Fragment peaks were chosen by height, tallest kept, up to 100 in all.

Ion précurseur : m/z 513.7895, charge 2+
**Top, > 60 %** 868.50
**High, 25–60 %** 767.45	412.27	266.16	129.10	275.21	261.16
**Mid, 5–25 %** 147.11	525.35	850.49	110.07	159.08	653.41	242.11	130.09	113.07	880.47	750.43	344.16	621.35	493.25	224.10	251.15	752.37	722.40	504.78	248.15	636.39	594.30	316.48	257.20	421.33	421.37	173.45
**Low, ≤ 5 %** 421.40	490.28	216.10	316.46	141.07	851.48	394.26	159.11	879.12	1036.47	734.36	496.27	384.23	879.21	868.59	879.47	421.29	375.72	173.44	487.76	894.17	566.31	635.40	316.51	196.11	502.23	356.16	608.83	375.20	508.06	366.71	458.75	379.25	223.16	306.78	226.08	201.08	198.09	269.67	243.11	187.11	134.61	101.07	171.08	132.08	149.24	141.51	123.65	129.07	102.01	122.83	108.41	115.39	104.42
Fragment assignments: y1 (147.11), y2 (275.21), y3 (412.27), y4 (525.35), y5 (653.41), y6 (767.45), y6 2+ (384.23), y7 (868.50), b2 (159.08), b5 (502.23), b7 (752.37), b8 (880.47), y1-H2O (129.10), y1-NH3 (130.09), y2-H2O (257.20), y3-H2O (394.26), y5-NH3 (636.39), y6-NH3 (750.43), y6-NH3 2+ (375.72), y7-H2O (850.49), y7-NH3 (851.48), b2-H2O (141.07), b3-H2O (242.11), b4-H2O (356.16), b7-H2O (734.36), precursor-H2O 2+ (504.78), TN-H2O internal (198.09), TN internal (216.10), IH-CO internal (223.16), NQ internal (243.11), IH internal (251.15), HK internal (266.16), TNQ internal (344.16), IHK internal (379.25), NQIH internal (493.25), Imm-Q (101.07), Imm-H (110.07)
Suggested sequence: GTTNQIHKK - secure, 99%
Molecular formula: C43H75N15O14
Theoretical neutral mass: 1025.5618 Da
Precursor mass error: +2.6 ppm
Explained intensity: 73%
Bonds covered: 7 of 8
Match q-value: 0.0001
Source protein: Sodium channel protein type 9 subunit alpha (SCN9A, Q15858)
Species: Homo sapiens
Neutral mass: 1025.564 Da
Residues the ladder does not order: G1-T2

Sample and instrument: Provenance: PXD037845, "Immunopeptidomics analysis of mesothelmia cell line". Sample: Homo sapiens. The samples were not digested with a protease. Instrument used: Orbitrap Fusion.